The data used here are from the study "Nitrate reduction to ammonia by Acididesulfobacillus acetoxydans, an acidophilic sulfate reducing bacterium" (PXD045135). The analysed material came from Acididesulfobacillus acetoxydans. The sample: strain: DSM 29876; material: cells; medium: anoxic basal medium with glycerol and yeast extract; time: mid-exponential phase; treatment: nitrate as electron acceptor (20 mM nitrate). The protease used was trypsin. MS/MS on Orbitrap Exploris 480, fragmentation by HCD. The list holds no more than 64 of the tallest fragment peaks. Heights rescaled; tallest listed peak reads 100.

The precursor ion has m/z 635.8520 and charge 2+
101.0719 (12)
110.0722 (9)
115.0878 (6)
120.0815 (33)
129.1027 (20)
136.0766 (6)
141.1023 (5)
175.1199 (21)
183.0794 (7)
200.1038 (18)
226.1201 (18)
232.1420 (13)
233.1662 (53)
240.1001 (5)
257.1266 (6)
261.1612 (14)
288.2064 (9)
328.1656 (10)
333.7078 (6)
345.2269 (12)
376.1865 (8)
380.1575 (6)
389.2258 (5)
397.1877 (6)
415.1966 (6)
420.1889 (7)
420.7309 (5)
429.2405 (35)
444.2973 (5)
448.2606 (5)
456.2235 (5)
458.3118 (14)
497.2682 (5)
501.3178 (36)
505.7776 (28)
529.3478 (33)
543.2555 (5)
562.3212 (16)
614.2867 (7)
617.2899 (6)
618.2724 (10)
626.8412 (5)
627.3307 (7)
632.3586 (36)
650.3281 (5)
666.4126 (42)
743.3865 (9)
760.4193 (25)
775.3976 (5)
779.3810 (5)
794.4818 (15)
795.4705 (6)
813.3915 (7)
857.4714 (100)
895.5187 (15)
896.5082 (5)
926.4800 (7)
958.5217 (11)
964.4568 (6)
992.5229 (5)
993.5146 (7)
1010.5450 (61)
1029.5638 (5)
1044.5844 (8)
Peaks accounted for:
m/z 175.1199: y1 +R
m/z 232.1420: y2 +G
m/z 345.2269: y3 +I
m/z 458.3118: y4 +I
m/z 529.3478: y5 +A
m/z 666.4126: y6 +H
m/z 333.7078: y6^2+
m/z 895.5187: y8 +TQ
m/z 448.2606: y8^2+
m/z 1010.5450: y9 +D
m/z 505.7776: y9^2+
m/z 562.3212: y10^2+ +I
m/z 261.1612: b2 +FI
m/z 376.1865: b3 +D
m/z 813.3915: b7
m/z 926.4800: b8 +I
m/z 389.2258: y7-17^2+
m/z 992.5229: y9-18
m/z 993.5146: y9-17
m/z 497.2682: y9-17^2+
m/z 233.1662: a2
m/z 626.8412: precursor-18^2+
m/z 101.0719: immonium Q
m/z 110.0722: immonium H
m/z 120.0815: immonium F
Likeliest peptide: FIDTQHAIIGR (confidence 99%)
Mass error: +5.1 ppm
Intensity explained: 47%
Cleavages seen: 9 of 10
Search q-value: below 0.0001
From protein: DUF445 domain-containing protein (DEACI_1046, A0A8S0VW58)
Protein positions: 378-388
Taxon: Acididesulfobacillus acetoxydans